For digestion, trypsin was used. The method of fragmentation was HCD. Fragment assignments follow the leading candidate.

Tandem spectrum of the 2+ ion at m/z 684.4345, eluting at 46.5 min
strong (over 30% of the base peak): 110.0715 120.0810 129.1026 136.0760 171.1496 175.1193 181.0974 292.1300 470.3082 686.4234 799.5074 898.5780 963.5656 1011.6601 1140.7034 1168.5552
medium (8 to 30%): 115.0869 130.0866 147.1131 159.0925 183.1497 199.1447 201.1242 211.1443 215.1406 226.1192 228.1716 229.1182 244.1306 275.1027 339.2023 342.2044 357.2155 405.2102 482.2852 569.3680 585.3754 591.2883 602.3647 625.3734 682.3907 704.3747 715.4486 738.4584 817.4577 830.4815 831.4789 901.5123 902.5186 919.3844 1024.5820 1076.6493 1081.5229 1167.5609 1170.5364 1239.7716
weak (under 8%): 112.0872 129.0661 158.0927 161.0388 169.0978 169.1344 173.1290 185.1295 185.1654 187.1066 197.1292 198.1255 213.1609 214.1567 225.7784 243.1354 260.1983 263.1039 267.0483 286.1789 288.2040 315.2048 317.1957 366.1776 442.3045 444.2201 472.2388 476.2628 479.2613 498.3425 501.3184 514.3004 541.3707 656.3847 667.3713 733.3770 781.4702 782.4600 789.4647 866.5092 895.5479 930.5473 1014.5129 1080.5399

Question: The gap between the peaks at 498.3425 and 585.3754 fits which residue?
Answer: The spacing comes out at 87.0329. That corresponds to serine (S), residue mass 87.0320.

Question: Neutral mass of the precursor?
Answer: The m/z less the proton mass (1.00728), all multiplied by 2, is 1366.854 Da.

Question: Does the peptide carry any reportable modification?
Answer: Modifications to report: none.

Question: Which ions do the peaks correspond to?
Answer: y1 = 175.1193, y2 = 288.2040, y4 = 498.3425, y5 = 585.3754, y6 = 686.4234, y7 = 799.5074, y8 = 898.5780, y9 = 1011.6601, y10 = 1140.7034, y11 = 1239.7716, b2 = 228.1716, b3 = 357.2155, b5 = 569.3680, y1-NH3 = 158.0927, b2-NH3 = 211.1443, b3-H2O = 339.2023, a5 = 541.3707, VEL internal = 342.2044, imm(R-NH3) = 112.0872

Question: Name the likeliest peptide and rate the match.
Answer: KVELVITSPLLR (secure, 99%)

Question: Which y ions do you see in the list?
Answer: y1, y2, y4, y5, y6, y7, y8, y9, y10 and y11.

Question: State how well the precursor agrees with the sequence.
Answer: By calculation the m/z is 684.4347, which means an error of -0.2 ppm.

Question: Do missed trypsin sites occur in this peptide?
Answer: Missed sites: 1, after K1.

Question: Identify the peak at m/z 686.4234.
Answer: Peak m/z 686.4234 -> y6: the last 6 residues (TSPLLR), charge 1+.